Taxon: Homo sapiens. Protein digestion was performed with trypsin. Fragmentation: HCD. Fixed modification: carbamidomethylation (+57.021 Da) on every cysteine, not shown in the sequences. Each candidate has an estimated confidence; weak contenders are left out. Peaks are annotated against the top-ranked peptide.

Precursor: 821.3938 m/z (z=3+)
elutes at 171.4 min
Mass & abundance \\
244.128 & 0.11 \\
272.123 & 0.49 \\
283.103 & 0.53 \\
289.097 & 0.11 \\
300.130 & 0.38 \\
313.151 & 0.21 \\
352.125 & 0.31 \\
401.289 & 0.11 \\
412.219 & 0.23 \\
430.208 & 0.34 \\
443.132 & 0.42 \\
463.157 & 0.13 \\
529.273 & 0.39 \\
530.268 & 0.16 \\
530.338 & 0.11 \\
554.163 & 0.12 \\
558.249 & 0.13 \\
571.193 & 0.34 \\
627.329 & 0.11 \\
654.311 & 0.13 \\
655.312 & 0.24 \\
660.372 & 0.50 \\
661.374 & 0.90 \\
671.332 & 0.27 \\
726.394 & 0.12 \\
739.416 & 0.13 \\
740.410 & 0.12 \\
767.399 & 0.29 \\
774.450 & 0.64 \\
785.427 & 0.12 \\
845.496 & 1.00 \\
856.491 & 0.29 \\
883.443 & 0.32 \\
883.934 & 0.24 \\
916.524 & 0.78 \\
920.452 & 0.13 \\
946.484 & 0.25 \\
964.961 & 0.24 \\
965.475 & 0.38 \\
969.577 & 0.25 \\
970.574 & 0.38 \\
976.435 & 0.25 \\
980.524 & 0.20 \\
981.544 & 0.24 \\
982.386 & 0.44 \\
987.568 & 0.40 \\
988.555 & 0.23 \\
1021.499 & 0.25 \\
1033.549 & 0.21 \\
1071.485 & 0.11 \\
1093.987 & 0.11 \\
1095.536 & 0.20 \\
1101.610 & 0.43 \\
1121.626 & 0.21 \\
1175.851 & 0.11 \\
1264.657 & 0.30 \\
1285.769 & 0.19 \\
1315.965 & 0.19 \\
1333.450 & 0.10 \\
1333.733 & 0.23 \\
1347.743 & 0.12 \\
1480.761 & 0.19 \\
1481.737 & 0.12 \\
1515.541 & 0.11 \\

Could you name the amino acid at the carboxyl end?
Arginine, symbol R.

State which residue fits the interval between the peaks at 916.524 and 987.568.
For a gap of 71.044, the match is alanine (A), with residue mass 71.037.

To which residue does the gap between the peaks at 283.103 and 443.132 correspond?
The peaks are 160.029 apart, matching cysteine (C) with carbamidomethylation with residue mass 160.031.

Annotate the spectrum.
283.103 is b3, 289.097 is internal-CQ, 313.151 is internal-PTN, 401.289 is y3, 412.219 is internal-PTNV, 443.132 is b4, 530.338 is y4, 554.163 is b5-NH3, 571.193 is b5, 661.374 is y5, 774.450 is y6, 845.496 is y7, 916.524 is y8, 946.484 is y17²⁺, 982.386 is b9, 987.568 is y9, 1101.610 is y10, 1264.657 is y11, 1480.761 is y13

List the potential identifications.
[-17.0265]-QGNCQPTNVSEYNAAALMELLR - 0.99

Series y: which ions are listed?
y3, y4, y5, y6, y7, y8, y9, y10, y11, y13 and y17.

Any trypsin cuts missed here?
No missed cleavages.

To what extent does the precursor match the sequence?
Using the theoretical m/z of 821.3861, one obtains an error of +9.3 ppm.